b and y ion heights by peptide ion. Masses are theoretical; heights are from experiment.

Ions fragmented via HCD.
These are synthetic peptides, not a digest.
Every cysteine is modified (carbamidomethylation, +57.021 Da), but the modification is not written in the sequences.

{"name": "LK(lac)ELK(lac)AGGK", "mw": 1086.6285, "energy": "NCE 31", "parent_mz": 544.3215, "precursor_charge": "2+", "mzs": [147.1128, 204.1343, 261.1557, 266.6581, 314.2074, 332.1928, 414.2473, 443.2500, 487.7795, 532.3090, 556.3341, 645.3930, 774.4356, 827.4873, 884.5088, 941.5302, 974.5517], "intensities": [19, 10, 21, 1, 44, 29, 1, 28, 22, 22, 2, 20, 100, 1, 3, 1, 26], "annotation": ["y1", "y2", "y3", "y5^2", "b2", "y4", "b6^2", "b3", "y8^2", "y5", "b4", "y6", "y7", "b6", "b7", "b8", "y8"]}

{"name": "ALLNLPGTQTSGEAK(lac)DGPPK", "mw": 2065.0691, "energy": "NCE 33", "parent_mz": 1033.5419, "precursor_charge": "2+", "mzs": [147.1128, 185.1284, 244.1656, 298.2125, 341.2183, 398.2398, 412.2554, 513.2667, 525.3395, 679.4138, 713.3828, 771.3757, 784.4199, 970.4840, 1057.5160, 1158.5637, 1387.6699, 1444.6914, 1541.7441], "intensities": [12, 78, 13, 57, 95, 93, 100, 31, 49, 6, 23, 36, 33, 26, 42, 34, 8, 14, 93], "annotation": ["y1", "b2", "y2", "b3", "y3", "y4", "b4", "y5", "b5", "b7", "y6", "y15^2", "y7", "y9", "y10", "y11", "y13", "y14", "y15"]}

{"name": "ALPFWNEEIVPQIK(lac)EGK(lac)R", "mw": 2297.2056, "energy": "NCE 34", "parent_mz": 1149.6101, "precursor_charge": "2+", "mzs": [175.1190, 185.1284, 375.2350, 432.2565, 561.2991, 761.4152, 874.4993, 1099.6106, 1198.6790, 1311.7631, 1440.8057, 1569.8483, 1683.8912], "intensities": [28, 5, 6, 21, 5, 9, 10, 100, 33, 12, 8, 9, 9], "annotation": ["y1", "b2", "y2", "y3", "y4", "y5", "y6", "y8", "y9", "y10", "y11", "y12", "y13"]}

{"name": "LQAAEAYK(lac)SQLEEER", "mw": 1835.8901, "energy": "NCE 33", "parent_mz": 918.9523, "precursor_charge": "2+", "mzs": [175.1190, 242.1499, 304.1616, 313.1870, 384.2242, 433.2041, 513.2667, 562.2467, 584.3038, 675.3308, 747.3672, 803.3893, 890.4214, 947.4833, 1090.5375, 1253.6008, 1324.6379, 1453.6805, 1524.7177, 1595.7548], "intensities": [44, 88, 23, 50, 11, 24, 9, 14, 4, 24, 5, 13, 88, 4, 71, 85, 100, 49, 33, 59], "annotation": ["y1", "b2", "y2", "b3", "b4", "y3", "b5", "y4", "b6", "y5", "b7", "y6", "y7", "b8", "y8", "y9", "y10", "y11", "y12", "y13"]}